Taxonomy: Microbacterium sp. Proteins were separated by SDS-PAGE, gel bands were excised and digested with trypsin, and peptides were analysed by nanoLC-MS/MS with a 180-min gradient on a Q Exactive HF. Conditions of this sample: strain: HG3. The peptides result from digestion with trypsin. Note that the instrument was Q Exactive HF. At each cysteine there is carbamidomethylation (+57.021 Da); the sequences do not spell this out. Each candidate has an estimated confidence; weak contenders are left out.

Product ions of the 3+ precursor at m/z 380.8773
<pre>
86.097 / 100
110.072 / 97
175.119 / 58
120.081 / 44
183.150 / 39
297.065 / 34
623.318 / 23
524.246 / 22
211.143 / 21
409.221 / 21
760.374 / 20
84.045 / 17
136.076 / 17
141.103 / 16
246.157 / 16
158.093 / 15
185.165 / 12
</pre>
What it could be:
- APLVHVDAYR, probability 99%
Mods: none
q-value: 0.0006
Residues whose order the peaks leave open: A1-V4, A8-Y9
What each peak is: [(86.097, "imm L/I"), (110.072, "imm H"), (136.076, "imm Y"), (141.103, "a2"), (158.093, "y1-NH3"), (175.119, "y1"), (183.150, "internal PL-CO"), (211.143, "internal PL"), (409.221, "y3"), (524.246, "y4"), (623.318, "y5"), (760.374, "y6")]